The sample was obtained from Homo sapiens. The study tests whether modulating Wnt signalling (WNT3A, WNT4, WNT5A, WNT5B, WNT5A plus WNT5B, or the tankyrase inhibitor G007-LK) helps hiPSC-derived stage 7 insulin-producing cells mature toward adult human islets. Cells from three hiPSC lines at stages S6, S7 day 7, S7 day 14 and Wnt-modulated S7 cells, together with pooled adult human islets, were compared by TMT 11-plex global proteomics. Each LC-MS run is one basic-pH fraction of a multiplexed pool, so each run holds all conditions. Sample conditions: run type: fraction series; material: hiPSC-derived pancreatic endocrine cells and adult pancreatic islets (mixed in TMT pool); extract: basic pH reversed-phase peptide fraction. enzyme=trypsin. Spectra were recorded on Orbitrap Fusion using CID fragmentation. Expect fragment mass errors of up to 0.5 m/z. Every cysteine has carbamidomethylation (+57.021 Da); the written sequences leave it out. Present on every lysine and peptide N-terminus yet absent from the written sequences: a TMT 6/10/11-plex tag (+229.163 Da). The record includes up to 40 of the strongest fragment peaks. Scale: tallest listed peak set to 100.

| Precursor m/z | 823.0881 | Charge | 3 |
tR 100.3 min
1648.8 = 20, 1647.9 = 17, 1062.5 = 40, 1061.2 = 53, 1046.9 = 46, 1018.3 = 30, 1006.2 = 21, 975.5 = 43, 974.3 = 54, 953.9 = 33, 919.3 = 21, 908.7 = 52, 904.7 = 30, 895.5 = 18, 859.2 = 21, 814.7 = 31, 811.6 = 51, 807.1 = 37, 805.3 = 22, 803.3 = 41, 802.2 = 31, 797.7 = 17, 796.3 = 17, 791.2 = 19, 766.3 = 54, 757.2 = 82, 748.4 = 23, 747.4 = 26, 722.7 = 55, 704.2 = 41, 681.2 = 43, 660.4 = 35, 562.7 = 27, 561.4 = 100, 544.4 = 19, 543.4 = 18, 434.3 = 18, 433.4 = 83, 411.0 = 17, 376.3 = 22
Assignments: 561.4 y3+, 433.4 y2+, 722.7 b12-H2O++, 1046.9 b18++, 681.2 b11++, 704.2 y11++, 660.4 y4+, 953.9 b16++, 814.7 b6+, 904.7 b15++, 1018.3 b17++, 747.4 y12++, 376.3 y1+, 919.3 y6+, 1648.8 b14+ isotope, 544.4 y3-NH3+, 895.5 b15-H2O++, 434.3 y2+ isotope, 543.4 b3+, 1647.9 b14+, 411.0 y5++
Peptide call: VVDGTLCSPDSTSVCVQGK [confident, 99%]
Modifications: only the fixed ones | Formula: C97[13C]8H177N25[15N]2O36S2 | Precursor error: -3.1 ppm | Backbone bonds with an ion: 11 of 18 | Protein: A disintegrin and metalloproteinase with thrombospondin motifs 15 (ADAMTS15, Q8TE58) | Location: 635-653 | Precursor neutral mass: 2466.242 Da | Residues the ladder does not order: V1-D3, G4-L6, P9-S11, T12-S13